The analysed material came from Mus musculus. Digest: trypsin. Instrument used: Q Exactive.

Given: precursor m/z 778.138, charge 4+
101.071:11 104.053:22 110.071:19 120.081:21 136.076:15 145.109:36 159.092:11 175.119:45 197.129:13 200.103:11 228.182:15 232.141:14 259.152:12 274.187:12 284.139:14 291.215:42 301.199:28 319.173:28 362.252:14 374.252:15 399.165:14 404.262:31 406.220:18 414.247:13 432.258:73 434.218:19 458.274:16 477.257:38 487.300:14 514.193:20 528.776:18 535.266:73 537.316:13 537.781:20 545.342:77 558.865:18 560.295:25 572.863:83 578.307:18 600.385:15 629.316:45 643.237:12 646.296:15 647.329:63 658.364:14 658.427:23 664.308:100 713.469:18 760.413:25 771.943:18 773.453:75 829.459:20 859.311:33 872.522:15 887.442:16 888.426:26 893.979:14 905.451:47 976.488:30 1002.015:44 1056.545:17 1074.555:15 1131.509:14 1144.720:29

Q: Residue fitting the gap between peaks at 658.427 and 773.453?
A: The separation is 115.026, consistent with aspartate (D) at residue mass 115.027.

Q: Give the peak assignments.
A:
mz,ion
175.119,y(1) +R
274.187,y(2) +V
434.218,y(3) +C[+57.0215]
535.266,y(4) +T
664.308,y(5) +E
905.451,y(7) +QL
976.488,y(8) +A
232.141,b(1) +[+144.1021]-S
319.173,b(2) +S
432.258,b(3) +I
545.342,b(4) +L
658.427,b(5) +L
773.453,b(6) +D
872.522,b(7) +V
1144.720,b(8) +K[+144.1021]
572.863,b(8)^2
771.943,b(11)^2 +PWD
829.459,b(12)^2 +D
893.979,b(13)^2 +E
1002.015,b(15)^2 +TD
646.296,y(5)-H2O
887.442,y(7)-H2O
888.426,y(7)-NH3
414.247,b(3)-H2O
404.262,a(3)
200.103,internal AQ
284.139,internal PW
399.165,internal PWD
487.300,internal DVK[+144.1021]
514.193,internal PWDD
600.385,internal LDVK[+144.1021]
643.237,internal PWDDE
101.071,Q immonium
104.053,M immonium
159.092,W immonium
145.109,cleaved tag

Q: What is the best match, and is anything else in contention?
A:
1. [+144.1021]-SSILLDVK[+144.1021]PWDDETDMAQLETC[+57.0215]VR [99%]

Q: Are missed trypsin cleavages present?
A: No site was missed.

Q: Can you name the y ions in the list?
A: y1, y2, y3, y4, y5, y7 and y8.

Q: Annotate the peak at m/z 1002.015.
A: For m/z 1002.015, the assignment is b(15)^2: the first 15 residues (SSILLDVKPWDDETD), charge 2+.

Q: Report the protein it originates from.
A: Elongation factor 1-delta (Eef1d, P57776), residues 196 to 219.